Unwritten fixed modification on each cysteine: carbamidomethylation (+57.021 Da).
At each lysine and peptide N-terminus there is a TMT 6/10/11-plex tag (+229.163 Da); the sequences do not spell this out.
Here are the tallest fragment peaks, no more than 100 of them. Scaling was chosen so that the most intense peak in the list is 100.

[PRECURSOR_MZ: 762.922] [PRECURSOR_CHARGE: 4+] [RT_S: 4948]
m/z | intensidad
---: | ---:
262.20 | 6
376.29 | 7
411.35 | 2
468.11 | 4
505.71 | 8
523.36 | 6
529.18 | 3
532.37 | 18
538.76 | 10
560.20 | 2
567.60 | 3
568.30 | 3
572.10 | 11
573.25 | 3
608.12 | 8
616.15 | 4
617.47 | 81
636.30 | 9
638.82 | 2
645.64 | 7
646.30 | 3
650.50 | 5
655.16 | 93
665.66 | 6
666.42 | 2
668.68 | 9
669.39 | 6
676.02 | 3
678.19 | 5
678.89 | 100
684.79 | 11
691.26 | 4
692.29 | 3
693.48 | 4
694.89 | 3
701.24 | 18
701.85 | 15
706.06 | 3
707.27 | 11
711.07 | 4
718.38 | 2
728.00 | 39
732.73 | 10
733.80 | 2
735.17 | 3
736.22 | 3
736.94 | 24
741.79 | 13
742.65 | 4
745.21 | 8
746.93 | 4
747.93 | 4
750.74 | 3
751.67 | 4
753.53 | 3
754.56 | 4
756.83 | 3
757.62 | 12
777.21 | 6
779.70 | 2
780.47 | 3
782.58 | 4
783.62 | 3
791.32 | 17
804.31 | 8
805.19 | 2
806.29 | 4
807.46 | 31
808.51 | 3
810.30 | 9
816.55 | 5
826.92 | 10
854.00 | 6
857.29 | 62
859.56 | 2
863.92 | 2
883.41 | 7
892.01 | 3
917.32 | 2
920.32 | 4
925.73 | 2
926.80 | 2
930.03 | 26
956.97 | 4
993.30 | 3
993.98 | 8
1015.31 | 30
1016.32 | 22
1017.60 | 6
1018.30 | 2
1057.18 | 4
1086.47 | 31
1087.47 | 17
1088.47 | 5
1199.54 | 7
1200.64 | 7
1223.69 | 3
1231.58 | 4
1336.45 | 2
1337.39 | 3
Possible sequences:
1. RYQAEADAPVALVVHIAPESVLIDSR	0.99
Mods: only the fixed ones; Chemical formula: C133[13C]4H223N36[15N]O41; Theoretical neutral mass: 3047.6607 Da; Explained intensity: 52%; Cleavages seen: 9 of 25; Protein match: Zinc phosphodiesterase ELAC protein 2 (Elac2, Q80Y81); Protein positions: 324-349; Taxon: Mus musculus; Measured neutral mass: 3047.659 Da
Identified fragments: 262.20 -> y2, 532.37 -> b7++ or b2-NH3, 617.47 -> b15+++, 655.16 -> b16+++, 678.89 -> b17+++, 701.85 -> b11++, 807.46 -> b13++, 857.29 -> b14++, 930.03 -> b24+++, 1015.31 -> y9, 1016.32 -> y9 isotope, 1017.60 -> b17++, 1086.47 -> y10 or y21++, 1199.54 -> y11, 1223.69 -> b21++, 1231.58 -> b9

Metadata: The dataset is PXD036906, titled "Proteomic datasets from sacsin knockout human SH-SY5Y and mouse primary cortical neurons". Source species: Mus musculus. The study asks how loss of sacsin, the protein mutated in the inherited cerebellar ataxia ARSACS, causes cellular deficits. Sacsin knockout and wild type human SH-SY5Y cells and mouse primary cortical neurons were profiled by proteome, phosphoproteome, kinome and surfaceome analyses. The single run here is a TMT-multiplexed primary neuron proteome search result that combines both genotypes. The proteins underwent trypsin digestion. Fragmentation type: CID. Fragments were measured at unit resolution, so match them within 0.5 m/z.